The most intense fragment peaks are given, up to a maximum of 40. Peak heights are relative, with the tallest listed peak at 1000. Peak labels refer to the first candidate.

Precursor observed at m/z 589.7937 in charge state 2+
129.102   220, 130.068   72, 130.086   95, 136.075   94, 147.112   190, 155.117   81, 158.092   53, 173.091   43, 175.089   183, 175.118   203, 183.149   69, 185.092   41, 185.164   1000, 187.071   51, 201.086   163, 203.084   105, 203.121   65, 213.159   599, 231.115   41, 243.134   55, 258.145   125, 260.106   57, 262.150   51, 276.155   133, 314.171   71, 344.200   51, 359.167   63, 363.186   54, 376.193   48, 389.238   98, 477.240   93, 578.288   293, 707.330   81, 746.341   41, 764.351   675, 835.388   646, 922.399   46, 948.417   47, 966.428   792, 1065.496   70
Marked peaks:
y1	175.12
y2	262.15
y3	376.19
y4	477.24
y5	578.29
y6	707.33
y7	764.35
y8	835.39
y9	966.43
y10	1065.50
b2	213.16
b3	344.20
y1-17	158.09
y3-17	359.17
y7-18	746.34
y9-18	948.42
a2	185.16
internal MA-28	175.09
internal GE	187.07
internal MA	203.08
internal VM-28	203.12
internal VM	231.12
internal MAG	260.11
Peptide: LVMAGETTNSR
How sure: firm, 99%
Monoisotopic mass: 1177.5761 Da | Matched intensity: 76% | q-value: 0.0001 | Source protein: DNA (cytosine-5)-methyltransferase 1 (DNMT1, P26358) | Protein positions: 1197-1207 | Species: Homo sapiens | Observed mass: 1177.573 Da | Stretches of unproven order: none

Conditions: The sample was prepared from Homo sapiens. Conditions of this sample: strain: OCI-AML5; material: cells. Peptides were produced with trypsin as the protease. Fragmentation: HCD; instrument: Q Exactive HF.